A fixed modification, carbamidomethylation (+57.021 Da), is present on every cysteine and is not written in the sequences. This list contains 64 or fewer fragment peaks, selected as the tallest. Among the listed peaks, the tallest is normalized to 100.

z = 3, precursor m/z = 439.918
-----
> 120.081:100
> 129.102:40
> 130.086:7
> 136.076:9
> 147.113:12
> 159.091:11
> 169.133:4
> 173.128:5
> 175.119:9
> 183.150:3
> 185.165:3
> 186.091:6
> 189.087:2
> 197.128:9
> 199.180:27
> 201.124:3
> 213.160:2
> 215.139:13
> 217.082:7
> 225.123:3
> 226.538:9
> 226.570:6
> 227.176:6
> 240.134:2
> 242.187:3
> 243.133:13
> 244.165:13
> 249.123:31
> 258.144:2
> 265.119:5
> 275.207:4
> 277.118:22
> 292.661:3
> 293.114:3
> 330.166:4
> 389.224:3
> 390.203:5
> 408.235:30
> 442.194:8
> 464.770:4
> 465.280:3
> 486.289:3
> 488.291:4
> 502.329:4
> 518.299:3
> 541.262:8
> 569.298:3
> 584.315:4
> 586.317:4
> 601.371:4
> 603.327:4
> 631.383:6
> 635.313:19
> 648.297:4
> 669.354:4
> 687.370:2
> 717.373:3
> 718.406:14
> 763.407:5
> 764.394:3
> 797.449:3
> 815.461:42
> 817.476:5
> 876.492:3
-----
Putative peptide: FEIIPSEQVKK
Confidence: secure
Elemental formula: C61H100N14O18
Share of listed intensity explained: 69%
Cleavages seen: 8 of 10
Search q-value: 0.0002
Protein match: 2-oxoacid:acceptor oxidoreductase, alpha subunit (Ferpe_0301, H9UA99)
Protein's organism: Fervidobacterium pennivorans
Neutral mass: 1316.732 Da
Order not fixed by the main ion series: F1-E2, Q8-V9
Labelled peaks:
y1	147.113
y2	275.207
y4	502.329
y5	631.383
y6	718.406
y7	815.461
y7++	408.235
y8++	464.770
b2	277.118
b3	390.203
b6	687.370
b10++	586.317
y1-H2O	129.102
y1-NH3	130.086
y7-H2O	797.449
b6-H2O	669.354
a2	249.123
int SE-CO	189.087
int II-CO	199.180
int EI-CO	215.139
int SE	217.082
int EI-H2O	225.123
int II	227.176
int EI	243.133
int PSEQ	442.194
int PSEQV	541.262
F immonium	120.081

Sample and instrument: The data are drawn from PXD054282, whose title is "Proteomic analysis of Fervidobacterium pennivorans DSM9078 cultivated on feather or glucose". The sample was obtained from Fervidobacterium pennivorans DSM 9078. Sample details: strain: DSM 9078; genome: CP003260. Proteins were subjected to digestion with trypsin. Tandem mass spectra were obtained on Orbitrap Exploris 480.